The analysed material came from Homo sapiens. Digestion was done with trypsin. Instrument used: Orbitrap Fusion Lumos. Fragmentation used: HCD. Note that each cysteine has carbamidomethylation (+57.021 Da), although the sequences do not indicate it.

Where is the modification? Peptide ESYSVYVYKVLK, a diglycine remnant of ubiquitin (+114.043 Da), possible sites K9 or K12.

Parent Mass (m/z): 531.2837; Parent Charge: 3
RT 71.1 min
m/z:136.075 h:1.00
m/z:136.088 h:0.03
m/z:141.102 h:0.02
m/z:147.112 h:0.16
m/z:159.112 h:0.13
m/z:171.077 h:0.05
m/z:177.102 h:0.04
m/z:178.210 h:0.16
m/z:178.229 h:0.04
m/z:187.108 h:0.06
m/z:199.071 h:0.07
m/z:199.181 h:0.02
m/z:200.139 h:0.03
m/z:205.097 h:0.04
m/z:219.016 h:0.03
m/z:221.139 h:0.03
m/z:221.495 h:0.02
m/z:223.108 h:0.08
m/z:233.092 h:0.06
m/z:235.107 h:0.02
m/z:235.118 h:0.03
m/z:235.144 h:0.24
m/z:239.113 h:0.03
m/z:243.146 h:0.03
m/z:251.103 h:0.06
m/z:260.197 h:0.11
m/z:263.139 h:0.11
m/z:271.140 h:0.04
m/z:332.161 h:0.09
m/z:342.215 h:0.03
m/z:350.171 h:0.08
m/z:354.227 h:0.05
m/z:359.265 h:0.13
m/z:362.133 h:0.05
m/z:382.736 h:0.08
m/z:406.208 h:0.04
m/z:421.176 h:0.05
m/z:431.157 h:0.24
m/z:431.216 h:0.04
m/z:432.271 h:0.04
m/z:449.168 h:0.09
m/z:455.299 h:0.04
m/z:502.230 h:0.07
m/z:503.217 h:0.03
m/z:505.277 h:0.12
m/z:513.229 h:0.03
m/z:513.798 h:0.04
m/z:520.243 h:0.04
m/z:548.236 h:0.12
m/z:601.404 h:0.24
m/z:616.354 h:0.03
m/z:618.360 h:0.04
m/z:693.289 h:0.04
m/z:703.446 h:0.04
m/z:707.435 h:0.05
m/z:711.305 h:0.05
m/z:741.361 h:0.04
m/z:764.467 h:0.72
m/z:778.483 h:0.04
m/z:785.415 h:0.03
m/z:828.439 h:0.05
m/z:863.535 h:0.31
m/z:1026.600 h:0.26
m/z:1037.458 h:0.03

The ion evidence from y1 at 147.112, y2 at 260.197 and y3 at 359.265 matches a modified K9 and not a modification on K12. The modification resides on K9; written in full, ESYSVYVYK[GG]VLK.

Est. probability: 99%
Fragment annotation: 136.075 -> immonium Y, 764.467 -> y5, 863.535 -> y6, 1026.600 -> y7, 235.144 -> internal-VY-CO, 601.404 -> y4, 147.112 -> y1, 159.112 -> internal-SV-CO, 359.265 -> y3, 505.277 -> internal-VYK[GG], 548.236 -> b5-H2O, 263.139 -> internal-VY, 260.197 -> y2, 449.168 -> b4-H2O, 332.161 -> internal-YSV-H2O, 382.736 -> y5²⁺, 350.171 -> internal-YSV, 223.108 -> internal-SY-CO, 199.071 -> b2-H2O, 233.092 -> internal-SY-H2O, 251.103 -> internal-SY, 187.108 -> internal-SV, 362.133 -> b3-H2O, 711.305 -> b6-H2O, 618.360 -> internal-YK[GG]VL, 513.798 -> y7²⁺, 432.271 -> y6²⁺, 455.299 -> internal-K[GG]VL, 406.208 -> internal-YK[GG], 342.215 -> internal-K[GG]V